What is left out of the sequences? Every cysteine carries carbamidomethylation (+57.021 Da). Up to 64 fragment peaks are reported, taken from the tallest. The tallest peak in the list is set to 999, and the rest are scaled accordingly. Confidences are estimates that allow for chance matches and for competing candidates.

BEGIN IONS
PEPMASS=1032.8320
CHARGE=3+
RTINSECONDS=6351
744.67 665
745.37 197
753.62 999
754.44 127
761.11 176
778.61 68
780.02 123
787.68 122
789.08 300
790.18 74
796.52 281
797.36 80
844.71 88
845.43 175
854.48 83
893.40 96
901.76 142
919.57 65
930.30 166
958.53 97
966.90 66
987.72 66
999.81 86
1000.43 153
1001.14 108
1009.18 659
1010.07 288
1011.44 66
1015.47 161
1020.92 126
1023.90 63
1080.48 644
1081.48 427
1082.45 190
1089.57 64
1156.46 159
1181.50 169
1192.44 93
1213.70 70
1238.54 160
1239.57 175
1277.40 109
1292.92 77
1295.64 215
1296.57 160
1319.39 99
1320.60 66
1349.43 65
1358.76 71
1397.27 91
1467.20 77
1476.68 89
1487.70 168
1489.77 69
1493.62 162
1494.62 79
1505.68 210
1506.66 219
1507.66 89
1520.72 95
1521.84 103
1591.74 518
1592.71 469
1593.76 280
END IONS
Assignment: AEQALTSGNLDKEYAPIGGTPEFCLESAK
Probability correct: 90%
Precursor mass error: -0.5 ppm | Share of listed intensity explained: 55%
Fragment ions:
- y7, 854.48
- y9, 1080.48
- y10, 1181.50
- y11, 1238.54
- y12, 1295.64
- y14, 1505.68
- y14++, 753.62
- y15++, 789.08
- y24++, 1292.92
- y25++, 1349.43
- b14, 1520.72
- b14++, 761.11
- b15, 1591.74
- b15++, 796.52
- b17++, 901.76
- b19++, 958.53
- b20++, 1009.18
- y14-H2O, 1487.70
- y9 13C, 1081.48
- y12 13C, 1296.57
- y14 13C, 1506.66
- b14 13C, 1521.84
- b15 13C, 1592.71

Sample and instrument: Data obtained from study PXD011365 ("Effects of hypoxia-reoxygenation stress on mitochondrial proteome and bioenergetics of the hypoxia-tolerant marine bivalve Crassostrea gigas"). Organism: Magallana gigas. Protease for the digest: trypsin. These are CID spectra. Expect fragment mass errors of up to 0.5 m/z.